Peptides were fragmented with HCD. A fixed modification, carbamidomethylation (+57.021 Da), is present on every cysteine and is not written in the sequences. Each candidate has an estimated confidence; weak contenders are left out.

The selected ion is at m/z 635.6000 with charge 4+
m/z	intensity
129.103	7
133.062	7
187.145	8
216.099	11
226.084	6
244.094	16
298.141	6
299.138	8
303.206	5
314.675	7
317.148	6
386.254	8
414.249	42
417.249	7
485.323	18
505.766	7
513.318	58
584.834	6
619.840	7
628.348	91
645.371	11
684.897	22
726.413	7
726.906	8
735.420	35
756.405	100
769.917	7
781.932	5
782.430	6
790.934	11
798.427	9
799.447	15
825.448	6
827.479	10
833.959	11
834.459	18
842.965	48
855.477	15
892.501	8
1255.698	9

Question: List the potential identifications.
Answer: RVSAVDQVSQTISLTRPFHNGVK
Confidence: 0.99

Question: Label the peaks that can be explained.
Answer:
- y1-H2O, 129.10
- int SQ, 216.10
- int DQ, 244.09
- int SQT-H2O, 299.14
- y3, 303.21
- b6(2+), 314.68
- int SQT, 317.15
- a4, 386.25
- b4, 414.25
- y4, 417.25
- a5, 485.32
- b5, 513.32
- y10(2+), 584.83
- y11-NH3(2+), 619.84
- b6, 628.35
- y12(2+), 684.90
- y13-H2O(2+), 726.41
- y13-NH3(2+), 726.91
- y13(2+), 735.42
- b7, 756.41
- y14-NH3(2+), 790.93
- y7, 798.43
- y14(2+), 799.45
- a8, 827.48
- y15-H2O(2+), 833.96
- y15-NH3(2+), 834.46
- y15(2+), 842.97
- b8, 855.48
- y16(2+), 892.50
- y11, 1255.70

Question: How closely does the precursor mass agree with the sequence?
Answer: Taking 635.5989 as the calculated m/z, the error equals +1.7 ppm.